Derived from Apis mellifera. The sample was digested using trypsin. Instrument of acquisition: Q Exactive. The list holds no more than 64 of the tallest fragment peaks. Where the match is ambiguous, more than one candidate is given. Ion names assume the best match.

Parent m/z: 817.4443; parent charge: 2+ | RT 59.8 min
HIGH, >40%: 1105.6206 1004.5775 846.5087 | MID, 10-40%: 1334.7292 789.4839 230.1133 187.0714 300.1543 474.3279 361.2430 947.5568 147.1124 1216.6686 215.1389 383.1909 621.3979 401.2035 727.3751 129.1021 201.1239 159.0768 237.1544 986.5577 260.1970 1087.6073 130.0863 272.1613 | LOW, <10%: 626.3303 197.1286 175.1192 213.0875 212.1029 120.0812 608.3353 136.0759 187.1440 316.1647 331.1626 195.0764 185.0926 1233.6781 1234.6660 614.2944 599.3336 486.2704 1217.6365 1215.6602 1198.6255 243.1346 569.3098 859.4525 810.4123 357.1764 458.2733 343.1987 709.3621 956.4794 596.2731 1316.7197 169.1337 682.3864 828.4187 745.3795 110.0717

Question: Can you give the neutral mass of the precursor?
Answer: The neutral mass is 1632.874 Da, from (m/z − 1.00728) × 2.

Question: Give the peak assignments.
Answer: 147.11 y1; 260.20 y2; 361.24 y3; 474.33 y4; 621.40 y5; 789.48 y7; 846.51 y8; 947.56 y9; 1004.58 y10; 1105.62 y11; 1233.68 y12; 1334.73 y13; 187.07 b2; 300.15 b3; 401.20 b4; 129.10 y1-H2O; 130.09 y1-NH3; 986.56 y10-H2O; 1087.61 y11-H2O; 1215.66 y12-H2O; 1216.67 y12-NH3; 608.34 y12-H2O^2; 1316.72 y13-H2O; 383.19 b4-H2O; 159.08 a2; 272.16 a3; 187.14 internal IT-CO; 197.13 internal IT-H2O; 212.10 internal TQ-H2O; 215.14 internal IT; 230.11 internal TQ; 316.16 internal PAF; 331.16 internal TQT; 343.20 internal ITQ; 120.08 immonium F

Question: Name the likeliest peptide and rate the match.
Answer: DAITQTGTGPAFLTIK
P(correct): 99%

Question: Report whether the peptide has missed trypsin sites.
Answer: No, none.

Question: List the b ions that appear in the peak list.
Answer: b2, b3 and b4.